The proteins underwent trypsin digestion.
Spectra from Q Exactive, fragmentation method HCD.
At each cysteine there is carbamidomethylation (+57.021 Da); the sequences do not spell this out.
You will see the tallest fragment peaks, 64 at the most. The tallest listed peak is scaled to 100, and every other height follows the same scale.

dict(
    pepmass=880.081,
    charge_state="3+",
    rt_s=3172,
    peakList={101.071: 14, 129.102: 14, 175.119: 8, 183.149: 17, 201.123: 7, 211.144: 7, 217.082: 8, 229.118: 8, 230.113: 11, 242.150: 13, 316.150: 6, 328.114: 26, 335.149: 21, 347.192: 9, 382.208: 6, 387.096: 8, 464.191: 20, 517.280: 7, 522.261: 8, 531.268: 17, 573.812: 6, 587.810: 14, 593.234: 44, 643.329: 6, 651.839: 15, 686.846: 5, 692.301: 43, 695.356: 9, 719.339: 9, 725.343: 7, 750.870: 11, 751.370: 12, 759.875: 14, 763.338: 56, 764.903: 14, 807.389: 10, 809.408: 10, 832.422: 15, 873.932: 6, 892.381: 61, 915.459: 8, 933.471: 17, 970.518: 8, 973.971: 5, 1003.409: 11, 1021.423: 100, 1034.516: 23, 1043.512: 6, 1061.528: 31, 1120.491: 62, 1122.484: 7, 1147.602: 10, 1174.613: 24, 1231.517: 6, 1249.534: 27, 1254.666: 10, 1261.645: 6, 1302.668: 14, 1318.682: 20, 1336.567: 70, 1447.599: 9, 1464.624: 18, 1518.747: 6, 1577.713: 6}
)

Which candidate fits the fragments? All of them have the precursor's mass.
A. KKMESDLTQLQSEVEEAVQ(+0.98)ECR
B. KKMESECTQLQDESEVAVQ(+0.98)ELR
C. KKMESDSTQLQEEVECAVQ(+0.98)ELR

Option A.

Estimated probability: 0.99
Annotation:
175.12 y1
335.15 y2
464.19 y3
593.23 y4
692.30 y5
763.34 y6
892.38 y7
1021.42 y8
1120.49 y9
1249.53 y10
1336.57 y11
1464.62 y12
1577.71 y13
129.10 b2^2+
517.28 b4
719.34 b6
832.42 b7
933.47 b8
1061.53 b9
531.27 b9^2+
1174.61 b10
587.81 b10^2+
1302.67 b11
651.84 b11^2+
695.36 b12^2+
1518.75 b13
759.88 b13^2+
809.41 b14^2+
873.93 b15^2+
973.97 b17^2+
1003.41 y8-18
1231.52 y10-18
1447.60 y12-17
915.46 b8-18
1043.51 b9-18
522.26 b9-18^2+
643.33 b11-17^2+
686.85 b12-17^2+
750.87 b13-18^2+
751.37 b13-17^2+
201.12 int(DL-28)
217.08 int(ES)
229.12 int(DL)
230.11 int(TQ)
242.15 int(QL)
316.15 int(SDL)
101.07 imm Q